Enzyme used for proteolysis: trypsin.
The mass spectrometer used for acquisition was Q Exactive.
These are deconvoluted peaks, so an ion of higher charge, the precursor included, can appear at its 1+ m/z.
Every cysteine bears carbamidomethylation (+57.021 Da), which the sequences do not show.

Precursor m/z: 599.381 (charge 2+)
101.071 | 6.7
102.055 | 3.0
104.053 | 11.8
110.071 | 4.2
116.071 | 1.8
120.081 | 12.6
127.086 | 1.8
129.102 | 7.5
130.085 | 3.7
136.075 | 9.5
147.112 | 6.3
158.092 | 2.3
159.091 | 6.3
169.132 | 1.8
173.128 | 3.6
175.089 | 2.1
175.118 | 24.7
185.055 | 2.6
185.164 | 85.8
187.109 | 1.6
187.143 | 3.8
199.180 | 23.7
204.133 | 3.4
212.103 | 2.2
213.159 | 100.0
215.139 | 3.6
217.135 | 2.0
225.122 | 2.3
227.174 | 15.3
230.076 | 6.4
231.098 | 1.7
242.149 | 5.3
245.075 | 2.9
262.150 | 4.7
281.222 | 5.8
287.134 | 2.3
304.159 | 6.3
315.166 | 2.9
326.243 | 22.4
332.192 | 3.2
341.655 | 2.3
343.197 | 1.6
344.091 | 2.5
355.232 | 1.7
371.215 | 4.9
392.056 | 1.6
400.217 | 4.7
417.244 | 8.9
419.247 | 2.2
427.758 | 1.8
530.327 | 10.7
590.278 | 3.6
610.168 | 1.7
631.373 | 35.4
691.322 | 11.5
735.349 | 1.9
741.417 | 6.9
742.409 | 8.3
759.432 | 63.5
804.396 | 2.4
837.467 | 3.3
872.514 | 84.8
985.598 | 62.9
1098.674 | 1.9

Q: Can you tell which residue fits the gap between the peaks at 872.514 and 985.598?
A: The spacing comes out at 113.084. That corresponds to leucine or isoleucine (L/I), residue mass 113.084.

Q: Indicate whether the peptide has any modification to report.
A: No, none.

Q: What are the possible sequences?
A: VLILQTLLER 0.99

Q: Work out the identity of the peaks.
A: b_2 213.16 | a_2 185.16 | y_7 872.51 | y_6 759.43 | y_8 985.60 | y_5 631.37 | y_1 175.12 | int. LI-CO 199.18 | b_3 326.24 | int. LI 227.17 | y_4 530.33 | y_3 417.24 | y_6-NH3 742.41 | y_6-H2O 741.42 | imm Q 101.07 | y_2 304.16 | int. LQ 242.15 | y_6-H2O++ 371.22 | y_3-NH3 400.22 | int. TL-CO 187.14 | int. TL 215.14 | imm E 102.06 | y_2-NH3 287.13 | y_1-NH3 158.09 | y_9 1098.67 | y_7-H2O++ 427.76 | int. ILQ 355.23 | int. LQT 343.20

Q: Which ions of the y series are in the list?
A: y1, y2, y3, y4, y5, y6, y7, y8 and y9.